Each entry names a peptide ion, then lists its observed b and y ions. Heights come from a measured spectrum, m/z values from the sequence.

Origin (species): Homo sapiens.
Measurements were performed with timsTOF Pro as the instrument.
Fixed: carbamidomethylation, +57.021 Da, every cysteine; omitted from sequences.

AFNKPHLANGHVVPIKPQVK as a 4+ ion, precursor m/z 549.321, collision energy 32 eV
471.2926	999 [y4]
594.3071	584 [b11 2+]
643.8412	459 [b12 2+]
809.5244	459 [y7]
348.1848	377 [b6 2+]
405.2658	377 [y7 2+]
712.4716	328 [y6]
750.4565	328 [y14 2+]
808.4464	279 [b7]
693.3755	268 [b13 2+]
246.1812	262 [y2]
798.4439	251 [b15 2+]
601.3744	240 [y11 2+]
908.5928	202 [y8]
404.7269	197 [b7 2+]
599.3875	169 [y5]
525.7776	164 [b10 2+]
818.9859	142 [y15 2+]
695.3624	126 [b6]
1050.5480	115 [b10]
879.4835	82 [b8]
461.2507	60 [b4]
333.1557	55 [b3]
1007.6612	55 [y9]

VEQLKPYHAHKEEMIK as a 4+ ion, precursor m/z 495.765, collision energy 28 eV
561.7899	999 [y9 2+]
457.7419	819 [y7 2+]
649.3225	782 [y5]
520.2800	710 [y4]
795.4072	662 [b13 2+]
389.2124	638 [y6 2+]
755.8954	614 [y12 2+]
995.5309	530 [b8]
691.8479	505 [y11 2+]
391.2374	493 [y3]
493.2604	457 [y8 2+]
643.3215	457 [y10 2+]
357.1768	433 [b3]
914.4764	277 [y7]
1122.5724	265 [y9]
777.4175	241 [y6]

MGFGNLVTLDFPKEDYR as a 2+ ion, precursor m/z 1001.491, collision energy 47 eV
338.1823	999 [y2]
507.2020	839 [b5]
954.4680	819 [y7]
807.3995	574 [y6]
336.1376	531 [b3]
620.2861	521 [b6]
719.3545	404 [b7]
1048.5132	298 [b10]
820.4022	276 [b8]
1549.7720	244 [b14]
1382.6951	234 [y11]
1182.5790	223 [y9]
1283.6266	223 [y10]
453.2092	128 [y3]
582.2518	106 [y4]
1069.4949	106 [y8]
1195.5817	106 [b11]